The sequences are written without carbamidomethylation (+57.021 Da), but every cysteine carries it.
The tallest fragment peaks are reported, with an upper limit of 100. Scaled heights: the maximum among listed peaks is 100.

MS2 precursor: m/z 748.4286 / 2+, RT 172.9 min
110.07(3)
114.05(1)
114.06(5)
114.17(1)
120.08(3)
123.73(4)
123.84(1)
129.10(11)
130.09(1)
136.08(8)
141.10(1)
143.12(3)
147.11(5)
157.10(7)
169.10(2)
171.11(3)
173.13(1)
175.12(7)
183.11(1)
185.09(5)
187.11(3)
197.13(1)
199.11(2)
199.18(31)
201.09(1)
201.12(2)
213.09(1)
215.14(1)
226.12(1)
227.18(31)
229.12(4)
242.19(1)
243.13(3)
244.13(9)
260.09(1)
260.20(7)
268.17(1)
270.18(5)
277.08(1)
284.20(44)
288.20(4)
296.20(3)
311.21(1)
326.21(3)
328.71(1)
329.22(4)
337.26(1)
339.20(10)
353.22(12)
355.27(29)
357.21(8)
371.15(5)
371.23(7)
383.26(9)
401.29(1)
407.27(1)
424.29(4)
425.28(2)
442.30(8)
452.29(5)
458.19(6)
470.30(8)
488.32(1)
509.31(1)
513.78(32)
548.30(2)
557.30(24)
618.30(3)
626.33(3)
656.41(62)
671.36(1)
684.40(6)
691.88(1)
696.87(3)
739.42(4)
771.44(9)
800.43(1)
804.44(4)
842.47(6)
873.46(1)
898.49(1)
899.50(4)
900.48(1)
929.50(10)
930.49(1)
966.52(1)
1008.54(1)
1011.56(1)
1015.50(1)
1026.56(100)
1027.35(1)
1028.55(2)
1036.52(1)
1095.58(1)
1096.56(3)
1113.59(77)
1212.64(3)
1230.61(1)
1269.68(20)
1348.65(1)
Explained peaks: {"y10": 1026.56, "y11": 1113.59, "y6": 656.41, "b3": 284.20, "y10(2+)": 513.78, "a2": 199.18, "b2": 227.18, "a4": 355.27, "y11(2+)": 557.30, "y13": 1269.68, "internal GV-CO": 129.10, "y9": 929.50, "internal GVS": 244.13, "b4": 383.26, "y7": 771.44, "internal LGVS": 357.21, "b5": 470.30, "a5": 442.30, "y1": 175.12, "internal GV": 157.10, "y8": 842.47, "internal PSAD": 371.15, "internal SP": 185.09, "b5-H2O": 452.29, "internal LGV": 270.18, "precursor-H2O(2+)": 739.42, "y2": 288.20, "internal VS": 187.11, "internal LG": 171.11, "y11-NH3": 1096.56, "internal LG-CO": 143.12, "y13-H2O(2+)": 626.33, "internal SI": 201.12, "y11-H2O(2+)": 548.30, "internal PA": 169.10, "internal GVS-H2O": 226.12, "y4": 488.32, "y14(2+)": 691.88, "b11": 1008.54, "internal SI-CO": 173.13, "internal SI-H2O": 183.11, "internal PA-CO": 141.10, "y3": 401.29, "internal DP": 213.09}
Leading candidate: LLGVSPSADPASILR [99%]
PTMs: none
Formula: C66H114N18O21
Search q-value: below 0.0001
Residues whose order the peaks leave open: P10-A11

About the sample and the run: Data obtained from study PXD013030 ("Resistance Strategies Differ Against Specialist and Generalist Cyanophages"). Conditions of this sample: organism: Synechococcus; treatment: cyanophage infection. enzyme=trypsin. Mass spectrometer Q Exactive, fragmentation HCD.